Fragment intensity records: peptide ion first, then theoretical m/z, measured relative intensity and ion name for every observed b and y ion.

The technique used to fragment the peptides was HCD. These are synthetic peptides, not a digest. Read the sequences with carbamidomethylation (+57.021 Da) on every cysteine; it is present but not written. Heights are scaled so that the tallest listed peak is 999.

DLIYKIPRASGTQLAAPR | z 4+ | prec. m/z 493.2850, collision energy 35
414.246:999 = y4
343.209:441 = y3
527.330:309 = y5
272.172:284 = y2
229.118:274 = b2
175.119:260 = y1
342.202:204 = b3
722.401:194 = b13 2+
658.372:145 = b12 2+
505.266:52 = b4
746.445:41 = b6
607.848:40 = b11 2+
543.310:25 = b15 3+
599.340:25 = b17 3+
581.341:23 = y16 3+
264.169:22 = y5 2+
778.943:20 = b14 2+
535.821:19 = b9 2+
207.627:19 = y4 2+
373.726:19 = b6 2+
669.386:17 = y13 2+
136.589:17 = y2 2+
633.361:14 = b5
579.338:14 = b10 2+
612.844:13 = y12 2+
655.389:13 = y6
733.434:11 = y14 2+
172.108:10 = y3 2+
756.436:10 = y7
500.303:9 = b8 2+

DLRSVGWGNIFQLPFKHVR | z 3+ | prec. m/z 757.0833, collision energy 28
783.462:999 = y6
392.235:333 = y6 2+
985.485:279 = b9
549.788:248 = b10 2+
896.547:191 = y7
1098.569:191 = b10
493.246:169 = b9 2+
1024.605:164 = y8
586.340:141 = y9 2+
1171.673:113 = y9
448.777:112 = y7 2+
743.894:98 = b13 2+
175.119:98 = y1
411.246:87 = y3
623.322:87 = b11 2+
687.352:69 = b12 2+
814.421:67 = b7
229.118:66 = b2
1245.637:63 = b11
871.442:60 = b8
686.410:57 = y5
571.320:52 = b5
899.499:52 = y15 2+
849.965:50 = y14 2+
512.806:48 = y8 2+
1373.696:39 = b12
628.341:36 = b6
539.341:34 = y4
642.882:33 = y10 2+
1048.065:31 = b18 2+
728.415:29 = y12 2+
385.219:29 = b3
407.714:27 = b7 2+
943.015:24 = y16 2+
274.187:23 = y2
1486.780:22 = b13
436.225:20 = b8 2+
699.904:16 = y11 2+
206.127:13 = y3 2+
821.454:11 = y13 2+
472.251:9 = b4

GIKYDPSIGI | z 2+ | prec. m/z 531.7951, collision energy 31
189.123:999 = y2
761.383:567 = b7
874.467:418 = b8
132.102:369 = y1
577.298:315 = b5
171.113:183 = b2
931.488:168 = b9
486.292:151 = y5
302.207:131 = y3
892.477:108 = y8
466.248:68 = b9 2+
462.271:65 = b4
381.195:40 = b7 2+
299.208:35 = b3
674.351:30 = b6
437.737:17 = b8 2+
337.679:17 = b6 2+
389.239:16 = y4
601.319:15 = y6
289.153:6 = b5 2+

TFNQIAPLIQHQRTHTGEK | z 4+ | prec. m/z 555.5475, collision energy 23
772.918:999 = y13 2+
657.689:900 = y17 3+
539.294:683 = y14 3+
808.437:467 = y14 2+
515.615:439 = y13 3+
249.123:399 = b2
864.979:398 = y15 2+
576.988:356 = y15 3+
604.309:223 = b5
547.279:194 = y9 2+
491.225:173 = b4
611.308:125 = y10 2+
724.392:105 = y12 2+
619.674:101 = y16 3+
675.346:95 = b6
667.850:80 = y11 2+
147.113:78 = y1
407.874:61 = y10 3+
483.264:54 = y12 3+
632.346:51 = b11 2+

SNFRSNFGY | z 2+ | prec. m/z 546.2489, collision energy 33
182.081:999 = y1
239.103:660 = y2
706.327:558 = b6
910.417:537 = b8
853.395:325 = b7
890.416:272 = y7
202.082:260 = b2
505.252:143 = b4
743.347:113 = y6
386.171:64 = y3
592.284:52 = b5
427.201:43 = b7 2+
349.151:30 = b3
353.667:25 = b6 2+
1004.458:20 = y8
455.712:20 = b8 2+
587.246:4 = y5

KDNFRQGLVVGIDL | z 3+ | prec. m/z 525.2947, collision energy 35
132.102:999 = y1
247.129:942 = y2
529.791:832 = b9 2+
607.836:674 = b11 2+
480.257:529 = b8 2+
721.891:398 = b13 2+
516.303:370 = y5
579.325:303 = b10 2+
1214.664:192 = b11
1058.574:187 = b9
664.378:176 = b12 2+
959.506:154 = b8
244.129:75 = b2
661.342:46 = b5
423.714:34 = b7 2+
846.422:31 = b7
1157.643:30 = b10

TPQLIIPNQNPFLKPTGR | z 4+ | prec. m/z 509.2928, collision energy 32
553.334:999 = b5
440.250:784 = b4
684.873:763 = y12 2+
430.241:657 = y4
456.918:542 = y12 3+
458.274:485 = y8 2+
666.419:450 = b6
636.346:298 = y11 2+
915.541:270 = y8
515.296:263 = y9 2+
558.336:243 = y5
579.325:164 = y10 2+
671.420:120 = y6
175.119:120 = y1
327.166:119 = b3
1029.584:63 = y9
409.748:59 = y7 2+
818.488:46 = y7
199.108:45 = b2
279.672:27 = y5 2+
333.188:23 = y3
1157.643:23 = y10
877.514:20 = b8
494.612:18 = y13 3+
741.415:16 = y13 2+

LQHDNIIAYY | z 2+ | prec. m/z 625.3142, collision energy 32
721.363:999 = b6
905.484:823 = b8
345.145:748 = y2
182.081:544 = y1
608.279:482 = b5
834.447:426 = b7
494.236:103 = b4
1068.547:98 = b9
379.209:79 = b3
361.185:62 = b6 2+
416.182:27 = y3
242.150:22 = b2

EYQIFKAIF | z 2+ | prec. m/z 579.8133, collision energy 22
166.086:999 = y1
625.371:659 = y5
993.540:551 = b8
880.456:508 = b7
738.455:452 = y6
866.513:322 = y7
421.172:234 = b3
478.302:213 = y4
433.760:160 = y7 2+
293.113:152 = b2
279.170:146 = y2
497.274:117 = b8 2+
534.256:105 = b4
440.732:82 = b7 2+
681.324:59 = b5
809.419:40 = b6
515.292:40 = y8 2+
350.207:19 = y3
405.213:16 = b6 2+